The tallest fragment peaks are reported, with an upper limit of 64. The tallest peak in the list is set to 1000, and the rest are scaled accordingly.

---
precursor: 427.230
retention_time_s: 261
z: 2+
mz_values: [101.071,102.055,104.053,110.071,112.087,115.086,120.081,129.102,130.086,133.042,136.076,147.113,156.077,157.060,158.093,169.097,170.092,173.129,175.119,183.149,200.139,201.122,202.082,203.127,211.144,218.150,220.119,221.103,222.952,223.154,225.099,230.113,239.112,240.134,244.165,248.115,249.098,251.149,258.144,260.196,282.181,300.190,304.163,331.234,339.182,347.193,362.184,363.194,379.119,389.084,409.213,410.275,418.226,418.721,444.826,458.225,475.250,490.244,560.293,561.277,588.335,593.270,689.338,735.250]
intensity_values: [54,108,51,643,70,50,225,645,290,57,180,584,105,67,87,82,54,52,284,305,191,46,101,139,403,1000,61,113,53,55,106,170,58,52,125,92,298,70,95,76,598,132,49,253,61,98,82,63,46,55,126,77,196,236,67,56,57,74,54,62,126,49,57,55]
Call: HQLAEQK
Match confidence: fairly high
Theoretical neutral mass: 852.4454 Da | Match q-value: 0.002 | From protein: E3 ubiquitin-protein ligase NRDP1 (RNF41, Q9H4P4) | Residues: 161-167 | Taxon: Homo sapiens | Precursor neutral mass: 852.445 Da | Stretches of unproven order: H1-Q2, A4-Q6
What each peak is: y1 (147.113); y4 (475.250); y5 (588.335); y1-H2O (129.102); y1-NH3 (130.086); y2-NH3 (258.144); y4-NH3 (458.225); b2-H2O (248.115); b2-NH3 (249.098); b3-NH3 (362.184); b5-H2O (561.277); b6-H2O (689.338); precursor-H2O^2+ (418.226); precursor-NH3^2+ (418.721); Imm-Q (101.071); Imm-E (102.055); Imm-H (110.071)

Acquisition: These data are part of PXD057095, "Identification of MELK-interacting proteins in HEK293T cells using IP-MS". organism=Homo sapiens. Peptides were produced with trypsin as the protease. Fragmentation was carried out by HCD, with Q Exactive HF as the instrument.